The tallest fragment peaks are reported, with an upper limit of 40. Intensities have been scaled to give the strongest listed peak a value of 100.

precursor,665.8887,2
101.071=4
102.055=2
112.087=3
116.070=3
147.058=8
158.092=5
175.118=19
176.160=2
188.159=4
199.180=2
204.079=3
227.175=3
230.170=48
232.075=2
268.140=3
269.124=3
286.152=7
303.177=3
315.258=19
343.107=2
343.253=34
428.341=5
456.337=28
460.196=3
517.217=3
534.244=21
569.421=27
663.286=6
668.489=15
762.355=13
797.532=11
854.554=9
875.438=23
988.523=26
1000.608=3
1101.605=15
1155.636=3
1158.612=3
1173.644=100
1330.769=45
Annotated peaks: [(101.071, "imm. Q"), (102.055, "imm. E"), (112.087, "imm. R-NH3"), (158.092, "y1-NH3"), (175.118, "y1"), (199.180, "int(II-CO)"), (204.079, "int(GC(pam)-CO)"), (227.175, "int(II)"), (230.170, "intact tag"), (232.075, "int(GC(pam))"), (286.152, "y2-NH3"), (303.177, "y2"), (315.258, "a1"), (343.253, "b1"), (428.341, "a2"), (456.337, "b2"), (460.196, "y3-NH3"), (517.217, "y4-NH3"), (534.244, "y4"), (569.421, "b3"), (663.286, "y5"), (668.489, "b4"), (762.355, "y6"), (797.532, "b5"), (854.554, "b6"), (875.438, "y7"), (988.523, "y8"), (1330.769, "precursor")]
Suggested sequence: (tmt)-LIIVEGC(pam)QR
Estimated confidence: 0.99
Chemical formula: C55[13C]4H104N15[15N]O16S
Share of listed intensity explained: 72%
Cleavages seen: 8 of 8
Measured neutral mass: 1329.763 Da

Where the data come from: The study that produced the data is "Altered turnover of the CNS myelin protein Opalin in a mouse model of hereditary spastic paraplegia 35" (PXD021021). Sample source (organism): Mus musculus. Sample conditions: material: brain myelin; mixed conditions: wild type and FA2H knockout at 6, 13 and 17 months. Digestion of the proteins employed trypsin. Spectrometer: LTQ Orbitrap Velos. Fragments with a clear isotope pattern were recalculated as singly charged ions.